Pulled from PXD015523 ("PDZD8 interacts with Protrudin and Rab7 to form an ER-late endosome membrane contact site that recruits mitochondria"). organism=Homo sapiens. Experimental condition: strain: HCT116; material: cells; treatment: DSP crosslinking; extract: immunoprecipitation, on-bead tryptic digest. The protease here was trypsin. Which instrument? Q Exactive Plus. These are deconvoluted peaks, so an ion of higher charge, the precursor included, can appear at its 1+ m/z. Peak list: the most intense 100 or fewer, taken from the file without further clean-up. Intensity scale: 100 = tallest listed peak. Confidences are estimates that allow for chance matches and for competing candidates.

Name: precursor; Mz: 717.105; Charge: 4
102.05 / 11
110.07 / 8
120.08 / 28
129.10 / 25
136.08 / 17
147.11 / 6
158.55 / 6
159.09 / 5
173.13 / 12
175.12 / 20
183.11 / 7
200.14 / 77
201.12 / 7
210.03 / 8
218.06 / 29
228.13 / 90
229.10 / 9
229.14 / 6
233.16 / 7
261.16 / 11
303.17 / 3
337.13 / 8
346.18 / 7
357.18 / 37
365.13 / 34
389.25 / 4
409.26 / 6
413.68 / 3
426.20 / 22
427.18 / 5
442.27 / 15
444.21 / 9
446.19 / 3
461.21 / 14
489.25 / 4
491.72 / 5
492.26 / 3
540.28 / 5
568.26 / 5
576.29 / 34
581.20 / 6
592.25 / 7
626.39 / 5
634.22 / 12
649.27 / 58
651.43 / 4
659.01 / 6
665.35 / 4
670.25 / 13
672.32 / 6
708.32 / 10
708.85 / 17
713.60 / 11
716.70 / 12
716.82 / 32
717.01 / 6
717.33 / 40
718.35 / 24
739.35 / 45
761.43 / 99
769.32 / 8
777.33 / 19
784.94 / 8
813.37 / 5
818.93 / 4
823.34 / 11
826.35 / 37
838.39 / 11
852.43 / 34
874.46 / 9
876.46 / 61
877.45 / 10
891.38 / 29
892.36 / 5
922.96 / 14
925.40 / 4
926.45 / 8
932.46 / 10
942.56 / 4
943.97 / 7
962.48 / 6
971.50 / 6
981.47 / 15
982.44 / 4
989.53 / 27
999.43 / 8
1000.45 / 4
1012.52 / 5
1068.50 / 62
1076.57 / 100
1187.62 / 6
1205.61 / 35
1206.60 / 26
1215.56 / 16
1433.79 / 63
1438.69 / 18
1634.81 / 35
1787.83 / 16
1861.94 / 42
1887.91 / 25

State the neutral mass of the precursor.
The value is 2864.391 Da, the product of (m/z − 1.00728) and 4.

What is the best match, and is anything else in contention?
HSSWGDVGVGGSLKAPVLNLNQGMDNGR (near certain)

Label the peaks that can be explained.
ion	m/z
y1	175.12
y3	346.18
y4	461.21
y5	592.25
y6	649.27
y7	777.33
y8	891.38
y8++	446.19
b6	670.25
b7	769.32
b8	826.35
b8++	413.68
b9	925.40
b10	982.44
b10++	491.72
b15	1438.69
b17	1634.81
b18++	874.46
b19	1861.94
b20+++	659.01
y19-NH3++	962.48
b19-NH3++	922.96
imm. H	110.07
imm. W	159.09

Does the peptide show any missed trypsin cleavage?
1 skipped, after K14.

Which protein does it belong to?
Starch-binding domain-containing protein 1 (STBD1, O95210), residues 209 to 236.